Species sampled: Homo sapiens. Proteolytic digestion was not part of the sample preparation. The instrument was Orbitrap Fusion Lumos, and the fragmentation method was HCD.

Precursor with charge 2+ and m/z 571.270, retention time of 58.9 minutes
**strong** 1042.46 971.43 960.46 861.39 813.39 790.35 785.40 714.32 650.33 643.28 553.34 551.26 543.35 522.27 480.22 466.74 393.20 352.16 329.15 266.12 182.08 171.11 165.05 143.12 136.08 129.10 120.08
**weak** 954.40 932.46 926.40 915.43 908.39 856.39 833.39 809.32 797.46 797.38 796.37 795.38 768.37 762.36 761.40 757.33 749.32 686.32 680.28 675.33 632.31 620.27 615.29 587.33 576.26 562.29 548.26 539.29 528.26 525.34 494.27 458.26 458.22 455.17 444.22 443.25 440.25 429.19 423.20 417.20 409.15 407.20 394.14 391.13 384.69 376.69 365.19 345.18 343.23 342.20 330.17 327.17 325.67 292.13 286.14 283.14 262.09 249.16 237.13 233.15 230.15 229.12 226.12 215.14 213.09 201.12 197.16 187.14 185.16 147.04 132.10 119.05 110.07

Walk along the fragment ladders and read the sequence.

Precursor at m/z 571.270 and 2+, hence neutral mass 1140.525 Da.

y series (read from the C-terminus; start 19.018, water plus a proton):
y1 182.08: +163.06 = Y
y2 329.15: +147.07 = F
y4 620.27: +291.12 = a gap consistent with Q + Y
y5 757.33: +137.06 = H
y6 856.39: +99.06 = V
y7 971.43: +115.04 = D
y8 1042.46: +71.03 = A
Gap from the last y ion to MH+: 99.07 = V

The b ions, taken from the N-terminus, build up from a proton (1.007):
b2 171.11: +170.10 = a gap consistent with A + V, or G + L/I
b3 286.14: +115.03 = D
b5 522.27: +236.13 = a gap consistent with H + V
b6 650.33: +128.06 = Q
b7 813.39: +163.06 = Y
b8 960.46: +147.07 = F
Delta (MH+ - H2O - last b): 163.06 = Y

The peptide in the match is VADVHQYFY, at 1140.524 Da by calculation.

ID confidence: near certain
Assigned peaks: 110.07 is immonium H, 120.08 is immonium F, 136.08 is immonium Y, 143.12 is a2, 171.11 is b2, 182.08 is y1, 237.13 is int. VH, 266.12 is int. HQ, 286.14 is b3, 292.13 is int. QY, 325.67 is b6^2, 329.15 is y2, 352.16 is int. DVH, 365.19 is int. VHQ, 407.20 is b7^2, 423.20 is int. ADVH, 429.19 is int. HQY, 480.22 is int. DVHQ, 494.27 is a5, 522.27 is b5, 528.26 is int. VHQY, 576.26 is int. HQYF, 620.27 is y4, 632.31 is b6-H2O, 650.33 is b6, 757.33 is y5, 785.40 is a7, 795.38 is b7-H2O, 813.39 is b7, 856.39 is y6, 932.46 is a8, 954.40 is y7-NH3, 960.46 is b8, 971.43 is y7, 1042.46 is y8